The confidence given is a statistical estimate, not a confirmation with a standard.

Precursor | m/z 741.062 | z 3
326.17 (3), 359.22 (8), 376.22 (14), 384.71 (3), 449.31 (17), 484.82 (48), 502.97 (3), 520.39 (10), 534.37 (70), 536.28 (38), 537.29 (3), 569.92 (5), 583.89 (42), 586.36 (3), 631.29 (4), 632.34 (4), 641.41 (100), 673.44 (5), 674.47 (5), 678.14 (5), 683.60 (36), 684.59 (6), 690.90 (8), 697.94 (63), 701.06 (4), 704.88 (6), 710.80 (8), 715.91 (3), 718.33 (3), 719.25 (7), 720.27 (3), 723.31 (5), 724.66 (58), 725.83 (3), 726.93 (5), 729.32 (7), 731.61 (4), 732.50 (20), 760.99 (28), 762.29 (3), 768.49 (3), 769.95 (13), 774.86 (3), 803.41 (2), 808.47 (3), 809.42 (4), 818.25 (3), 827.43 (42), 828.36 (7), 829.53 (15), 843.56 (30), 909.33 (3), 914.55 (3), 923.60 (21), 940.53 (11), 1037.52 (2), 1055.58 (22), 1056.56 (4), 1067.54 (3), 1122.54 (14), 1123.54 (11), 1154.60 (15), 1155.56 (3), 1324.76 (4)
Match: (+229.16)-GAVSSHEAVVDLSGFC(+57.02)K(+229.16)
Est. probability: 99%
Molecular formula: C91[13C]8H159N23[15N]2O30S
Monoisotopic mass: 2220.1614 Da
Species: Homo sapiens
Neutral mass: 2220.164 Da
Peaks accounted for: 359.22: y1-NH3 | 376.22: y1 | 384.71: b6++ | 449.31: b7++ | 484.82: b8++ | 534.37: b9++ | 536.28: y2 | 537.29: y2 13C | 583.89: b10++ | 631.29: b5 | 641.41: b11++ | 697.94: b12++ | 732.50: b13-H2O++ | 760.99: b14-H2O++ | 768.49: b6 | 769.95: b14++ | 809.42: y5-H2O | 827.43: y5 | 828.36: y5 13C | 843.56: b15++ | 923.60: b16++ or y15-H2O++ | 940.53: y6 | 1037.52: y7-H2O | 1055.58: y7 | 1056.56: y7 13C | 1067.54: b9 | 1154.60: y8 | 1155.56: y8 13C | 1324.76: y10

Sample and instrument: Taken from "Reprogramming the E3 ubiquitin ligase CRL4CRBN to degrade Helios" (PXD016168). Sample: Homo sapiens. The sample: run type: fraction series; strain: Jurkat; material: cells; health: T-cell acute lymphoblastic leukemia cell line; time: 4 hours; tmt channels: vehicle (DMSO) x3, ALV1 1 µM, ALV2 1 µM; fraction: 3. Digested with trypsin. Tandem mass spectra were obtained on Orbitrap Fusion Lumos by means of CID fragmentation. Expect fragment mass errors of up to 0.5 m/z.